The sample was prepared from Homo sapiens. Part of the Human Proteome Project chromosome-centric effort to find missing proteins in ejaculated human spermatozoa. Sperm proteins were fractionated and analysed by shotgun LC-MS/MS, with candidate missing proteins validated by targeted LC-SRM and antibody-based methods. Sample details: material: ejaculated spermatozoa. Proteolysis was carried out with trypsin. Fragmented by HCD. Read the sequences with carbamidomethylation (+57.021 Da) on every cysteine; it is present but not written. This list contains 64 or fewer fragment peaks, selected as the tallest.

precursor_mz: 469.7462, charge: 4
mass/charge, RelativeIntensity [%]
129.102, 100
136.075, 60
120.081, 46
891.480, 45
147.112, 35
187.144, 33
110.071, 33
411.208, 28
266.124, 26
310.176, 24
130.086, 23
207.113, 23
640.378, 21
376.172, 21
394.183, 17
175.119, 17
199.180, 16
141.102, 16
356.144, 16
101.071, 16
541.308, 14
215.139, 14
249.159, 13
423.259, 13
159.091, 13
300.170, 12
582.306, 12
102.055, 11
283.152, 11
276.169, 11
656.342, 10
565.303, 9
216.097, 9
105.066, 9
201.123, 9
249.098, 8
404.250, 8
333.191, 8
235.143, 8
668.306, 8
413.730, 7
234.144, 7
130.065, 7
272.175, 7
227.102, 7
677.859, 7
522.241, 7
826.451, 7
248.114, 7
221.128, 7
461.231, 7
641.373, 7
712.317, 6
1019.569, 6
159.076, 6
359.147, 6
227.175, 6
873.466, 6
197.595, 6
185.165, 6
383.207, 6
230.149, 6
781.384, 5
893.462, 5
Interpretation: HQQQSTFKPEEILYK
Estimated probability: 99%
Chemical formula: C85H130N22O26 | Calculated mass: 1874.9527 Da | Precursor error: +1.6 ppm | Intensity explained: 59% | Cleavages seen: 8 of 14 | From protein: SET domain-containing protein 9 (SETD9, Q8NE22) | Protein positions: 104-118 | Protein's organism: Homo sapiens | Measured neutral mass: 1874.956 Da | Order taken from the database: H1-Q2, S5-F7, P9-I12
Fragment assignments:
147.11: y1
310.18: y2
423.26: y3
891.48: y7
1019.57: y8
677.86: y11++
266.12: b2
394.18: b3
197.60: b3++
522.24: b4
129.10: y1-H2O
130.09: y1-NH3
873.47: y7-H2O
248.11: b2-H2O
249.10: b2-NH3
376.17: b3-H2O
199.18: internal-IL-CO
216.10: internal-QS
227.10: internal-PE
227.18: internal-IL
276.17: internal-FK
356.14: internal-PEE
101.07: Q immonium
102.06: E immonium
110.07: H immonium
120.08: F immonium
136.08: Y immonium